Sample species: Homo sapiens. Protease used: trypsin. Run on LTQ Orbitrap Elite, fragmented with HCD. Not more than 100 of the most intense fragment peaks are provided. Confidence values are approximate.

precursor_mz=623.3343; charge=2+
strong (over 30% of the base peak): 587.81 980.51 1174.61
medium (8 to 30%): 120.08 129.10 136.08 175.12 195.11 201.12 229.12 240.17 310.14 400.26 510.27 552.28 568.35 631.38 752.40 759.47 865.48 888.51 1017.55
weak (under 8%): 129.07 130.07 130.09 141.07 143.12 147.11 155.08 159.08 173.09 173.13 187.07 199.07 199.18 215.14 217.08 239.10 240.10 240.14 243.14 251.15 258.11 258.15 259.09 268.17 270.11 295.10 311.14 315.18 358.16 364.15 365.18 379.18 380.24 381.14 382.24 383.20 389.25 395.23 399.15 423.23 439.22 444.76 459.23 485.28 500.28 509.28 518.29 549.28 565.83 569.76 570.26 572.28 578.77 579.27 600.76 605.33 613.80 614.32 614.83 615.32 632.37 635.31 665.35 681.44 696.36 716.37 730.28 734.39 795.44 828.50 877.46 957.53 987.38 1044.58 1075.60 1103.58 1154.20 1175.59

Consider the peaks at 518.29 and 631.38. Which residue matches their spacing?
A residue mass of 113.08, that of leucine or isoleucine (L/I), matches the observed gap of 113.09.

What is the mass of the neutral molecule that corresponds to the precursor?
In daltons, 1244.654, from (m/z − 1.00728) × 2.

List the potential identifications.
{"DLEEKLETLR": "90%"}

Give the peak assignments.
201.12: a2
175.12: y1
631.38: y5
1017.55: y8
888.51: y7
759.47: y6
229.12: b2
500.28: y4-H2O
518.29: y4
509.28: y8^2
358.16: b3
565.83: y9^2
614.83: precursor-NH3^2
380.24: y6^2
444.76: y7^2
389.25: y3

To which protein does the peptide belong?
Dynactin subunit 1 (DCTN1, Q14203), residues 226 to 235.

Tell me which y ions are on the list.
y1, y3, y4, y5, y6, y7, y8 and y9.